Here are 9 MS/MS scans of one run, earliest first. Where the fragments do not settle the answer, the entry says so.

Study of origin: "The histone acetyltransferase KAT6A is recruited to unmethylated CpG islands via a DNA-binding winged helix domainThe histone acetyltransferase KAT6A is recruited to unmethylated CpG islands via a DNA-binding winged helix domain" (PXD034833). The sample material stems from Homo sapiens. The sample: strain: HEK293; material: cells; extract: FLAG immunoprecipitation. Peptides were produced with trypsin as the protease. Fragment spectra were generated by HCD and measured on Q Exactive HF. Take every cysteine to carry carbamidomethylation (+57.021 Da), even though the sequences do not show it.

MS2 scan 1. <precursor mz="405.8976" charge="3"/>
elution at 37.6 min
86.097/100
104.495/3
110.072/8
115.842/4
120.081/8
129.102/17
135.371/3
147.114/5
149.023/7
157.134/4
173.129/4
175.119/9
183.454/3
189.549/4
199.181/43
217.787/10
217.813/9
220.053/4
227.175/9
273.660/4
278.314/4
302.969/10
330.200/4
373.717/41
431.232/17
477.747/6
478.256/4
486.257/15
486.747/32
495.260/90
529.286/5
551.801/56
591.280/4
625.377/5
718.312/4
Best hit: ILQDSLGGRTR
How sure: 0.99
PTMs: none | Calculated monoisotopic mass: 1214.6731 Da | Protein's organism: Homo sapiens
Peak identities: L/I immonium (86.097) | y1 (175.119) | a2 (199.181) | b2 (227.175) | y5^2 (273.660) | y6^2 (330.200) | y7^2 (373.717) | y8^2 (431.232) | y9-H2O^2 (486.257) | y9-NH3^2 (486.747) | y9^2 (495.260) | y5-NH3 (529.286) | y10^2 (551.801)

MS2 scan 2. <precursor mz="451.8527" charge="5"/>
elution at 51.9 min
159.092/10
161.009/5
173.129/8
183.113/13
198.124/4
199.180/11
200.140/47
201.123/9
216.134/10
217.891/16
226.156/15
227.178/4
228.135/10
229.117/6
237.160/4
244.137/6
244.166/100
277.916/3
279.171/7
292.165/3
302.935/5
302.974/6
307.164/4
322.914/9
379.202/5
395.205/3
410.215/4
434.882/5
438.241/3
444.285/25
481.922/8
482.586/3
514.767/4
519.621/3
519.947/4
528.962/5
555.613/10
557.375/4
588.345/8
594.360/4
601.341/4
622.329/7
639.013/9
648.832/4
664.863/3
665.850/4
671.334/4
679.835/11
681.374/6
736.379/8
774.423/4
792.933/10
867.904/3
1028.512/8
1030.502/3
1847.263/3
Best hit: NILDSKPTANKKCDLISIPK
How sure: 0.90
PTMs: only the fixed ones | Calculated monoisotopic mass: 2254.2355 Da | Protein's organism: Homo sapiens
Peak identities: int(IS-CO) (173.129) | int(IS-H2O) (183.113) | int(SK-H2O) (198.124) | a2 (200.140) | int(IS) (201.123) | int(SK) (216.134) | y2-H2O (226.156) | b2 (228.135) | int(LD) (229.117) | y2 (244.166) | b4-H2O (438.241) | y4 (444.285) | y14^3 (528.962) | y5 (557.375) | y10^2 (601.341) | y17^3 (639.013) | y14^2 (792.933)

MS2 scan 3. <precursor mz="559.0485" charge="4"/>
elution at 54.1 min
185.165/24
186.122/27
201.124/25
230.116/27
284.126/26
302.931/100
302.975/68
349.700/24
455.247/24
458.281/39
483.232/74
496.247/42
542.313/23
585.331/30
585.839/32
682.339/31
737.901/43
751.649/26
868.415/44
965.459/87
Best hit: GKEDALVTKNLVPGESVYGEK
How sure: 0.90
PTMs: none | Calculated monoisotopic mass: 2232.1638 Da | Protein's organism: Homo sapiens
Peak identities: b2 (186.122) | int(VT) (201.124) | int(PGE) (284.126) | y9^2 (483.232) | y4 (496.247) | b11^2 (585.331) | y6 (682.339) | y8 (868.415) | y9 (965.459)

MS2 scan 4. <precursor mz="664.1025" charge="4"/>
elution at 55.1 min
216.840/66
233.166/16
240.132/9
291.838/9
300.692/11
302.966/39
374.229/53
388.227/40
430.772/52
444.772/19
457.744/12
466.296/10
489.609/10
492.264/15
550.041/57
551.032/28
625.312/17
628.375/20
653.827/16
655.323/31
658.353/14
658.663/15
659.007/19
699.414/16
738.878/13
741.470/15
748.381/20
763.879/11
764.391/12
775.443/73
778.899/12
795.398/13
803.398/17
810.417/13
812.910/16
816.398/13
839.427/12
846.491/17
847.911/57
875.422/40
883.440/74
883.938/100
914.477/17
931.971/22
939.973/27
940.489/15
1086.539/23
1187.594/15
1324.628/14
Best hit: KRTELFIAAEGIHTGQFVYCGKK
How sure: 0.90
PTMs: only the fixed ones | Calculated monoisotopic mass: 2652.3846 Da | Protein's organism: Homo sapiens
Peak identities: b6^2 (388.227) | b7^2 (444.772) | b13^3 (489.609) | y4 (492.264) | b5 (628.375) | y11-H2O^2 (653.827) | y5 (655.323) | y13-H2O^2 (738.878) | b6 (775.443) | y14-H2O^2 (803.398) | y15^2 (847.911) | y16^2 (883.440) | y16^2 13C (883.938) | y17^2 (939.973) | y9 (1086.539) | y10 (1187.594) | y11 (1324.628)

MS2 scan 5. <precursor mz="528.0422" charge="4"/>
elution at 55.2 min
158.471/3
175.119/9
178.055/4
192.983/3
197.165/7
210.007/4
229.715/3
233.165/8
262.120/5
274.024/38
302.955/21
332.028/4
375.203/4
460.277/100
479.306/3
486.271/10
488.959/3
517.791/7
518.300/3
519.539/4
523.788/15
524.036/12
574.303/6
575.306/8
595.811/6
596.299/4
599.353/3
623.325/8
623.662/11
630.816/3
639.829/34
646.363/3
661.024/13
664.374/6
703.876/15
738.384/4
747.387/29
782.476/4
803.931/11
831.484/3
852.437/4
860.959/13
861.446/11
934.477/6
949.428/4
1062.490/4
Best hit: KLFNLSKEDDVRQYVVR
How sure: 0.99
PTMs: none | Calculated monoisotopic mass: 2108.1378 Da | Protein's organism: Homo sapiens
Peak identities: y1 (175.119) | int(FN) (262.120) | int(LFN) (375.203) | y7^2 (460.277) | b4-NH3 (486.271) | y8^2 (517.791) | prec-NH3^4 (523.788) | prec-NH3^4 13C (524.036) | y14^3 (574.303) | y9^2 (575.306) | b10^2 (595.811) | b5-NH3 (599.353) | y15^3 (623.325) | y15^3 13C (623.662) | y10-H2O^2 (630.816) | y10^2 (639.829) | y16^3 (661.024) | y5 (664.374) | y11^2 (703.876) | y12-H2O^2 (738.384) | y12^2 (747.387) | y13^2 (803.931) | y14-NH3^2 (852.437) | y14^2 (860.959) | y15^2 (934.477)

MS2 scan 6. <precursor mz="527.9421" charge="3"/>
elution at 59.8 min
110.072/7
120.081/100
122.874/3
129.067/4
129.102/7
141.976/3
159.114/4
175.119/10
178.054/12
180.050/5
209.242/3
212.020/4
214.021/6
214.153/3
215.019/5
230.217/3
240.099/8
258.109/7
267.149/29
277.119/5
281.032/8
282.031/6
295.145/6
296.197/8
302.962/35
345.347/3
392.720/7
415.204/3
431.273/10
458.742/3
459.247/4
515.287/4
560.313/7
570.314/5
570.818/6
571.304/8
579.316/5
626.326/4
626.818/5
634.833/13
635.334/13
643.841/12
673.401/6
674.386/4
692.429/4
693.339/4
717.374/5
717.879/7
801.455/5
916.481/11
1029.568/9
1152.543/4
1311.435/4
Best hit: FFEQLDQIEKQR at M+1
How sure: 0.90
PTMs: none | Calculated monoisotopic mass: 1579.7995 Da
Peak identities: F immonium (120.081) | y1 (175.119) | int(EQ-H2O) (240.099) | int(EQ) (258.109) | a2 (267.149) | int(FE) (277.119) | b2 (295.145) | y6-NH3^2 (392.720) | y3 (431.273) | y7^2 (458.742) | y7^2 13C (459.247) | y8^2 (515.287) | y4 (560.313) | y9-H2O^2 (570.314) | y9-H2O^2 13C (570.818) | y9^2 (579.316) | y10-H2O^2 (634.833) | y10-NH3^2 (635.334) | y10^2 (643.841) | y5 (673.401) | y11^2 (717.374) | y11^2 13C (717.879) | y6 (801.455) | y7 (916.481) | y8 (1029.568)

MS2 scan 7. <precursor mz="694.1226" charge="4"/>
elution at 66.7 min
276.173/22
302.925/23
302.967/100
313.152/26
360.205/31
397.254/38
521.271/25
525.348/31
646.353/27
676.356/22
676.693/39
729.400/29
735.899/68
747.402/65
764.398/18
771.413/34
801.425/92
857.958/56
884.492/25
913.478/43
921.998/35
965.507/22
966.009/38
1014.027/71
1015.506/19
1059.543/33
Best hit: FKEQLTPSQIMSLEKEIMDKHLK
How sure: 0.99
PTMs: none | Calculated monoisotopic mass: 2772.4554 Da | Protein's organism: Homo sapiens
Peak identities: b2 (276.173) | int(PSQ) (313.152) | y3 (397.254) | b9-H2O^2 (521.271) | y4 (525.348) | b5 (646.353) | y17^3 (676.356) | y17^3 13C (676.693) | b6-H2O (729.400) | y12^2 (735.899) | b6 (747.402) | y6 (771.413) | y13^2 (801.425) | y14^2 (857.958) | y7 (884.492) | b8-H2O (913.478) | y15^2 (921.998) | y16^2 (965.507) | y16^2 13C (966.009) | y17^2 (1014.027) | b9 (1059.543)

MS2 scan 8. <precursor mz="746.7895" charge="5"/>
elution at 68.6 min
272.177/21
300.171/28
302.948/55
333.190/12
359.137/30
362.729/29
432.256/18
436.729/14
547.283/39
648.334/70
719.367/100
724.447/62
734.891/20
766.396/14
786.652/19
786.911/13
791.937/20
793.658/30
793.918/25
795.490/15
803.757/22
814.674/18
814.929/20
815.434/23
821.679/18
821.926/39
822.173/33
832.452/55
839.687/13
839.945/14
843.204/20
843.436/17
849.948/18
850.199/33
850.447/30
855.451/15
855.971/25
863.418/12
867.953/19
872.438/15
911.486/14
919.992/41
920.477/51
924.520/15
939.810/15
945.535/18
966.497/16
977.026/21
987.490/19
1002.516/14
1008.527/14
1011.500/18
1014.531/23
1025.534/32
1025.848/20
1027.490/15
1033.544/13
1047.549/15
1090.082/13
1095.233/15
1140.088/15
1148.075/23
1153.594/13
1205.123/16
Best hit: IWQYVYSKDQLQTFSEEHPVLLTEAPLNPRK
How sure: 0.60
Peak identities: a2 (272.177) | b2 (300.171) | y6^2 (362.729) | y6 (724.447) | y7 (795.490) | y8 (924.520) | y9-NH3 (1008.527) | y20^2 (1153.594)

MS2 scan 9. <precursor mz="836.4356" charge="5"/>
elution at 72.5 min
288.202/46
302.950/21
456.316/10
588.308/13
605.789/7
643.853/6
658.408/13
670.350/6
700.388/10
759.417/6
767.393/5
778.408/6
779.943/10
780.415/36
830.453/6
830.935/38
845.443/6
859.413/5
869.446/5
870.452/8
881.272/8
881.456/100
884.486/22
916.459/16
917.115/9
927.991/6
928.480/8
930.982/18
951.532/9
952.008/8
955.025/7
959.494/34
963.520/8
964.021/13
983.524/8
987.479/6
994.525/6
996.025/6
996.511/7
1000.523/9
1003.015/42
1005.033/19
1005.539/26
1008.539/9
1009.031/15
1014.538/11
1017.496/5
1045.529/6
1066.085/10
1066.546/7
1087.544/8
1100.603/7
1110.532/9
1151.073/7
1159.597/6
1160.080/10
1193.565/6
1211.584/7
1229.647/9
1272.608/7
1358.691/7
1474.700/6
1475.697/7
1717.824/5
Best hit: TLKLTTPTYGDLNHLVSATM[Oxidation]SGVTTCLRFPGQLNADLR
How sure: 0.90
PTMs: oxidation on M20 | Calculated monoisotopic mass: 4177.1300 Da
Peak identities: y2 (288.202) | b4 (456.316) | y5 (588.308) | y11^2 (643.853) | b6 (658.408) | y12^2 (700.388) | b14^2 (778.408) | y13^2 (780.415) | y14^2 (830.935) | y8-NH3 (869.446) | y15^2 (881.456) | b16^2 (884.486) | b17^2 (927.991) | y16^2 (930.982) | b18-NH3^2 (955.025) | y17^2 (959.494) | b18^2 (963.520) | b18^2 13C (964.021) | y9 (983.524) | y27^3 (996.511) | y18^2 (1003.015) | b19-H2O^2 (1005.033) | b19-NH3^2 (1005.539) | b20^2 (1087.544) | b22-NH3^2 (1151.073) | b22^2 (1159.597)